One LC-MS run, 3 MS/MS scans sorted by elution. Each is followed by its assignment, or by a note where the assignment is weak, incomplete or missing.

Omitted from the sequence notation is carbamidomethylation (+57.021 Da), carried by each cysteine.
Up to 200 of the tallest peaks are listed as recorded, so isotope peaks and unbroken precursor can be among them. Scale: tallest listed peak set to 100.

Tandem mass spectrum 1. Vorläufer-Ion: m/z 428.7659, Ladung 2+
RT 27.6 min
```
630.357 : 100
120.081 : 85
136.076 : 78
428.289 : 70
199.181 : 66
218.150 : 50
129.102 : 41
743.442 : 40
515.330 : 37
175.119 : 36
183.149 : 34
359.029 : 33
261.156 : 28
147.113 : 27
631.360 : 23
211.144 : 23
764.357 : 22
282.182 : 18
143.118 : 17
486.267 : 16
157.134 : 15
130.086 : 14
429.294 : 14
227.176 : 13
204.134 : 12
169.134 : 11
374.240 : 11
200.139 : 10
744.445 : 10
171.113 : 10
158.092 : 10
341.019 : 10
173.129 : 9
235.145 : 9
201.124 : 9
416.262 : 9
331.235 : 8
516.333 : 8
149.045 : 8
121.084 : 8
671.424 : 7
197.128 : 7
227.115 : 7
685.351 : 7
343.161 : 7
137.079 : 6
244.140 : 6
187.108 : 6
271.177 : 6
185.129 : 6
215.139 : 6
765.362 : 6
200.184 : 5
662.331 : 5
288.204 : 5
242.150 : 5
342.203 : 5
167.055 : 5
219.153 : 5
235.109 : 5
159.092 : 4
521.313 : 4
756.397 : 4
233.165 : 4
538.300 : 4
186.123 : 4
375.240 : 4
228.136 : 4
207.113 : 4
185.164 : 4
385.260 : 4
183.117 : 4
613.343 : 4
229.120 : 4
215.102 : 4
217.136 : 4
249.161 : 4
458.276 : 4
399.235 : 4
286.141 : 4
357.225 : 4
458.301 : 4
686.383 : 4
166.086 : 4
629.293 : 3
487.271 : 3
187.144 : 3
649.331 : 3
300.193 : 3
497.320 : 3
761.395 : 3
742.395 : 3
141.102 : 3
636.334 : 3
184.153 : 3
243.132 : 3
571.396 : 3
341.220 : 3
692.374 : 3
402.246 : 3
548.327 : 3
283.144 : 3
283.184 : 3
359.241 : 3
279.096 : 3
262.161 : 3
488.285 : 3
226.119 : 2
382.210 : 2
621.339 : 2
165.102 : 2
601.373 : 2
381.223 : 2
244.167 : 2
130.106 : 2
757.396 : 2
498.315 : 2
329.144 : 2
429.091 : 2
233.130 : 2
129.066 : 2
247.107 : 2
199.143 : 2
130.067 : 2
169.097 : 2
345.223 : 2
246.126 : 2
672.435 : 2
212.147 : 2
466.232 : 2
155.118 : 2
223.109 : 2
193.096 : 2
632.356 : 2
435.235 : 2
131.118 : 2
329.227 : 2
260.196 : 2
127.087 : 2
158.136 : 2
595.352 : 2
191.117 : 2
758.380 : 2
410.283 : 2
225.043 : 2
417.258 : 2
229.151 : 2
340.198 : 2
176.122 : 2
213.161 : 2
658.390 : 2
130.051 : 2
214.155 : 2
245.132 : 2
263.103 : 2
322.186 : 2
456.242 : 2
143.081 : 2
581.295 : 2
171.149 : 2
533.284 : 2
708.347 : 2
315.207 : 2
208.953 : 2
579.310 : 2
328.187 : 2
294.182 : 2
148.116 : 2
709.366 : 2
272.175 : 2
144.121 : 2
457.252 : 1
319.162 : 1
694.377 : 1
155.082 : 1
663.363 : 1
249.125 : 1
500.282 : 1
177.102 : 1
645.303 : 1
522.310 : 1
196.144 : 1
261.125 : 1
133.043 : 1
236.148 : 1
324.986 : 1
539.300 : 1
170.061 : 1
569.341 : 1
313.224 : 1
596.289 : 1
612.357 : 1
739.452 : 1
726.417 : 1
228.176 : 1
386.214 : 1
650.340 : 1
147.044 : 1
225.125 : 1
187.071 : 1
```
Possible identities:
#1 LLDVQLR (confidence 95%)
Chemical formula: C38H69N11O11
Theoretical neutral mass: 855.5178 Da
Error: -0.6 ppm
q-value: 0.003
Peak labels: y1-NH3 158.092, y1 175.119, y1+i 176.122, a2 199.181, a2+i 200.184, b2 227.176, y2-NH3 271.177, y2 288.204, internal LDV 328.187, internal VQL 341.220, b3 342.203, internal DVQ 343.161, y3-NH3 399.235, y3 416.262, y4-H2O 497.320, y4 515.330, y4+i 516.333, y5 630.357, y5+i 631.360, y6-NH3 726.417, y6 743.442, y6+i 744.445

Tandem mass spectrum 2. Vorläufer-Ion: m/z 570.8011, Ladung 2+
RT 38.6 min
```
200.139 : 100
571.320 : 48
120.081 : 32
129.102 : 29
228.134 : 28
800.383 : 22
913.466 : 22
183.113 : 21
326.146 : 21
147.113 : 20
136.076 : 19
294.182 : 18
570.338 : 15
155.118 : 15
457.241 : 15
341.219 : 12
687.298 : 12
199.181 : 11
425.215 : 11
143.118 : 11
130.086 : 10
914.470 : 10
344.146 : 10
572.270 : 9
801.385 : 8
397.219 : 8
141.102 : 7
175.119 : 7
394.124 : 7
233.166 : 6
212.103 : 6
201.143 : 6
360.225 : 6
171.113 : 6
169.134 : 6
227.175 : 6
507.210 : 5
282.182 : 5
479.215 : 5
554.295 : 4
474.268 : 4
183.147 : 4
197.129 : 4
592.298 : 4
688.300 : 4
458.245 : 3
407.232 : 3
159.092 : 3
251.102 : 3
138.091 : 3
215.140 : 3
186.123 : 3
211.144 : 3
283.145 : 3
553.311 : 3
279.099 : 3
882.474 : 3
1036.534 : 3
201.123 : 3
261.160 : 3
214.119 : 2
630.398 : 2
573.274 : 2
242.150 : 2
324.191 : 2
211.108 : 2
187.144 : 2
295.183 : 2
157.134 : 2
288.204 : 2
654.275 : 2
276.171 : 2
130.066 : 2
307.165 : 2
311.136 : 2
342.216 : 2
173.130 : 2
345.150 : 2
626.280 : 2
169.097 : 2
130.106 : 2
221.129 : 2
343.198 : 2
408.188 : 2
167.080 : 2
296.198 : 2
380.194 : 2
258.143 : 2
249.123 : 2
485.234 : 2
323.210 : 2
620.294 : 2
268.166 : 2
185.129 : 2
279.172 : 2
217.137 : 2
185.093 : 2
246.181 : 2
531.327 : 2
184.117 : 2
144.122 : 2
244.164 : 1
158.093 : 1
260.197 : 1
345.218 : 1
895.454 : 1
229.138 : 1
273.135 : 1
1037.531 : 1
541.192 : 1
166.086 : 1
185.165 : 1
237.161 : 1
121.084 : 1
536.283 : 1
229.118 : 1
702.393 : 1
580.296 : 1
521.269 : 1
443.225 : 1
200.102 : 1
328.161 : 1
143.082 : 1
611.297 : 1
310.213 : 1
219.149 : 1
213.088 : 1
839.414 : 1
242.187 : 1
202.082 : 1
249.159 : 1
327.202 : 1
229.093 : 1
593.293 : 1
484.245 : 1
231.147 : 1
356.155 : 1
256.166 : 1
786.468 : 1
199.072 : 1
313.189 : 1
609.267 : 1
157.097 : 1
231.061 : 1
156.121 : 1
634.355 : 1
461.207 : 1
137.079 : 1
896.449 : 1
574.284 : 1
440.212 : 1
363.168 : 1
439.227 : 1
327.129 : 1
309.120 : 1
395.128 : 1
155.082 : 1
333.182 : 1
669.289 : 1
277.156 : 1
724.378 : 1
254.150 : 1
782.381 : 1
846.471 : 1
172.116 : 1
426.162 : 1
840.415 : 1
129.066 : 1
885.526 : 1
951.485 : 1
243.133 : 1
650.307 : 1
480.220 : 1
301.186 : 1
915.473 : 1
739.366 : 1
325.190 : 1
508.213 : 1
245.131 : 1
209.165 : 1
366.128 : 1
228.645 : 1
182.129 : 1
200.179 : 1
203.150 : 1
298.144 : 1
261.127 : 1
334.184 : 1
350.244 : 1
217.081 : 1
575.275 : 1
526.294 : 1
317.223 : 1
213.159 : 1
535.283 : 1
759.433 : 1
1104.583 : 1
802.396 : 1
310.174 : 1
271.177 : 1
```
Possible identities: no reliable match

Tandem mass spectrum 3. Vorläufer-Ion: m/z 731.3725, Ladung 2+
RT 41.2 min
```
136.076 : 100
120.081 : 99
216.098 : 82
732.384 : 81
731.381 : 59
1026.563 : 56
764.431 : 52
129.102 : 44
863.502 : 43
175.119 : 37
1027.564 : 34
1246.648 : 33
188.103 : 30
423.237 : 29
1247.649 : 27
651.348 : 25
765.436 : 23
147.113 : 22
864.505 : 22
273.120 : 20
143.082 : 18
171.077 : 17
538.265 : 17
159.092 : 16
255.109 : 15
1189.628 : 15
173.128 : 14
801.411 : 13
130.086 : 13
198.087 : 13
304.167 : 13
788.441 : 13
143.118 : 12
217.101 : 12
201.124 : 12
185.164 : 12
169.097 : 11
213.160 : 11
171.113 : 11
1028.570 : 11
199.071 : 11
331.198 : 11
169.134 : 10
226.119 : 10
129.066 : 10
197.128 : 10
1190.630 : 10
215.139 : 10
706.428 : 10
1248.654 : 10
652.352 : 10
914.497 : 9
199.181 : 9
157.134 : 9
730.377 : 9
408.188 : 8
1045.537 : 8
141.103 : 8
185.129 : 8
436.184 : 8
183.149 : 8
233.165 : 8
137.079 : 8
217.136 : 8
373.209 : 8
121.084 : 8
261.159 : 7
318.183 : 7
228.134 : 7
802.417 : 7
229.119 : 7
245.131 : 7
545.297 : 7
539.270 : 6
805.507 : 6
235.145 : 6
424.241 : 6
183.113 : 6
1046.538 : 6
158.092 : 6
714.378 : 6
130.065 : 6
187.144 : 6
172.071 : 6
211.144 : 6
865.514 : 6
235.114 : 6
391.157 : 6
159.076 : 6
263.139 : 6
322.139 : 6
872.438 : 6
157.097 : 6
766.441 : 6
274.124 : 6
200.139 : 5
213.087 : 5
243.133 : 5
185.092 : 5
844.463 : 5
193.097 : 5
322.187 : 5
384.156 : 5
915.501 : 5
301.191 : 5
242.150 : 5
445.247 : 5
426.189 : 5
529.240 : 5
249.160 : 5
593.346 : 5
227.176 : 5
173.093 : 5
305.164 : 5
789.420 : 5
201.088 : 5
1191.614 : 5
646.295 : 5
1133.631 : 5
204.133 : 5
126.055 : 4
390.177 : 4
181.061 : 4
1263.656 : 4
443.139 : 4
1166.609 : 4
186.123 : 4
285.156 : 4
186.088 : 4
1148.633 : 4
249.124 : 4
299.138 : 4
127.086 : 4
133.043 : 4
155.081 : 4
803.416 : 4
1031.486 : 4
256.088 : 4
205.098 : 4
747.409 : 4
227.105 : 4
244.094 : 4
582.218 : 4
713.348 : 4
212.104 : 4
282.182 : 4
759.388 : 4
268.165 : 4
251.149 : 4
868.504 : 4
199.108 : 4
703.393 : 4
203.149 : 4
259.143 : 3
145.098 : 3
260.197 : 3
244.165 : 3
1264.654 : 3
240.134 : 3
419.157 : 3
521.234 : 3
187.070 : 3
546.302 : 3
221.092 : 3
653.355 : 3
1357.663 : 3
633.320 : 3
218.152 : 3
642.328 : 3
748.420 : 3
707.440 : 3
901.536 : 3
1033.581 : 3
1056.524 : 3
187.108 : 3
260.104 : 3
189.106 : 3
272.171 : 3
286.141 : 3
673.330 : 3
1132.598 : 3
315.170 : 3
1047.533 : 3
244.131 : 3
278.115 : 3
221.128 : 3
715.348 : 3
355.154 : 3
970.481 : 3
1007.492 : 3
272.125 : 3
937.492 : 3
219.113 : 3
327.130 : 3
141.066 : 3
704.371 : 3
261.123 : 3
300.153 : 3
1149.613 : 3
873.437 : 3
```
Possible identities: none found

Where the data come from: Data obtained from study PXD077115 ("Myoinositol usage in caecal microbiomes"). The sample originates from Gallus gallus. Culture cell pellets washed in PBS, lysed in SDS buffer, SDS-PAGE with in-gel trypsin digestion, C18 stage-tip cleanup; label-free LC-MS/MS on Orbitrap; protein-SIP analysis with Sipros4. Experimental condition: material: enrichment culture cell pellet from caecal digesta; treatment: 13C-labelled myo-inositol, 1 mM; dose: 1 mM; time: 8 hour incubation; medium: anaerobic minimal medium, 39 °C. Proteins were cut into peptides with trypsin. The peptide ions were fragmented by HCD; the mass spectrometer was Q Exactive HF.